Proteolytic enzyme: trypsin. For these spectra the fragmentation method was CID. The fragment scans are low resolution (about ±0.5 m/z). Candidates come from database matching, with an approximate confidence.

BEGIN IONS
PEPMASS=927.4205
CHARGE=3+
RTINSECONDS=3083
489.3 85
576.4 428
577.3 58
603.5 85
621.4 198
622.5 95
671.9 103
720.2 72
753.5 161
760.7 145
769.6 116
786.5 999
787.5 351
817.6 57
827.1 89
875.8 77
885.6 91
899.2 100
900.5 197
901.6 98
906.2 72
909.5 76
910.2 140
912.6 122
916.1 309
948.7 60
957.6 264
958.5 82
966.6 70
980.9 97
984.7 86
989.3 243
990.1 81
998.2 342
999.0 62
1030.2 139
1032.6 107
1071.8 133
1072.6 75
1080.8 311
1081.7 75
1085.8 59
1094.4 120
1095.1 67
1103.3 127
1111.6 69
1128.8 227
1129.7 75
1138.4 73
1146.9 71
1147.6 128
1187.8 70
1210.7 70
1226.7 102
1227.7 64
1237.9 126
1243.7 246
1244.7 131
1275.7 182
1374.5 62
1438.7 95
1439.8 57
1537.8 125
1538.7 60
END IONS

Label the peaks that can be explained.
y4 489.3; y5 576.4; y5 M+1 577.3; b5-H2O 603.5; b5 621.4; y13++ 671.9; b12++ 720.2; y14++ 753.5; b13-H2O++ 760.7; b13++ or y7-NH3 769.6; y7 786.5; y7 M+1 787.5; y16++ 817.6; b14++ 827.1; b7 885.6; y8 900.5; y8 M+1 901.6; b16++ 912.6; y18++ 948.7; y9 957.6; y9 M+1 958.5; b18-H2O++ 989.3; b18++ 998.2; y19++ 1030.2; b8 1032.6; y10 or y20-H2O++ 1071.8; y20++ 1080.8; b20++ 1103.3; y11-NH3 1111.6; y11 1128.8; b21++ 1146.9; b9 1147.6; y22++ 1187.8; y12-NH3 1226.7; y12-NH3 M+1 1227.7; b23-H2O++ 1237.9; y12 1243.7; y12 M+1 1244.7; b11 1275.7; b12 1438.7; b12 M+1 1439.8; b13 1537.8; b13 M+1 1538.7

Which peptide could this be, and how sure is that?
* DKYTITYM(+15.99)DGAYVDGNGNPISEANR, confident

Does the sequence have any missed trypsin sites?
The count is 1, after K2.

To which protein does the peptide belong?
Listeria/Bacterioides repeat-containing protein (SAMN02745229_03511, A0A1M6DFM6, Butyrivibrio fibrisolvens), residues 1097 to 1121.